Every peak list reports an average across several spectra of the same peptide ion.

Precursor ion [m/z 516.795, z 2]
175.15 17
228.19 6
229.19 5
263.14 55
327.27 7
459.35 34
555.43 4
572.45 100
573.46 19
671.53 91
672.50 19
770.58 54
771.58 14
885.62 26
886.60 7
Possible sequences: {"FDVVINVAR": "99%"}
Molecular formula: C47H77N13O13; Calculated monoisotopic mass: 1031.5764 Da; Stretches of unproven order: N6-A8
Assignments:
175.15 17 y1
228.19 6 y2-H2O
229.19 5 n/a
263.14 55 b2
327.27 7 y3-H2O
459.35 34 y4
555.43 4 y5-NH3
572.45 100 y5
573.46 19 y5 13C
671.53 91 y6
672.50 19 y6 13C
770.58 54 y7
771.58 14 y7 13C
885.62 26 y8
886.60 7 y8 13C

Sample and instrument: Sample species: Zea mays. Ions fragmented via HCD. The fragment scans are low resolution (about ±0.5 m/z).